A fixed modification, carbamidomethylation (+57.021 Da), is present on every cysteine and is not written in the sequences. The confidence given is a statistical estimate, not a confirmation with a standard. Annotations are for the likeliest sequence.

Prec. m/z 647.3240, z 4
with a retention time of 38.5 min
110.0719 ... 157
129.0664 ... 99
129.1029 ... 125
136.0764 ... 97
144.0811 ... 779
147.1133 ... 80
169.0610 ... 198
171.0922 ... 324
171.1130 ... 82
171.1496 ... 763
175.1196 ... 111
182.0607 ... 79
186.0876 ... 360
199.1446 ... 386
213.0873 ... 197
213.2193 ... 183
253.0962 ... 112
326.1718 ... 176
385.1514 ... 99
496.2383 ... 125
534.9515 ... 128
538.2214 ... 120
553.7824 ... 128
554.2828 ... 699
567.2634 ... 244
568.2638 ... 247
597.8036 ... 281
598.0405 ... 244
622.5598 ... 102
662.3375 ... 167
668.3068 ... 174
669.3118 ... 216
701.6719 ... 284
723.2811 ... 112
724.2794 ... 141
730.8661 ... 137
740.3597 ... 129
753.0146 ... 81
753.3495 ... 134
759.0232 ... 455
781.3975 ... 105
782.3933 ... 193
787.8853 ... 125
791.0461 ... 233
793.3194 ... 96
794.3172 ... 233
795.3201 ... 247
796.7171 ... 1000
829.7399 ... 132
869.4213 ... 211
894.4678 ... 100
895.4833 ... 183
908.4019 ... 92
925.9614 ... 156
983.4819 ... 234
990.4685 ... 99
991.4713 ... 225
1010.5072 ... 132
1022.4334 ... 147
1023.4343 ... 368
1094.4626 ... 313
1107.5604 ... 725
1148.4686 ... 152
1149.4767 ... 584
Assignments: 175.1196 (y1), 662.3375 (y11²⁺), 730.8661 (y12²⁺), 787.8853 (y13²⁺), 869.4213 (y14²⁺), 925.9614 (y15²⁺), 983.4819 (y16²⁺), 701.6719 (y17³⁺), 759.0232 (y19³⁺), 796.7171 (y20³⁺), 829.7399 (y21³⁺), 622.5598 (y21⁴⁺), 199.1446 (b2), 171.1496 (a2), 110.0719 (H immonium), 136.0764 (Y immonium)
Best match: VVLGDHDIYNHEGREQYISVSR
Confidence: confident
Mods: none; Formula: C112H172N34O37; Intensity explained: 30%; Backbone bonds with an ion: 11 of 21; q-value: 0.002; Species: Danio rerio

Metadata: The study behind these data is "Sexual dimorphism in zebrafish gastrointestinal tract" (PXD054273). The sample was prepared from Danio rerio. Sample details: material: gastrointestinal tract. The peptides come from proteins digested with trypsin. Fragment spectra were generated by HCD and measured on Q Exactive HF.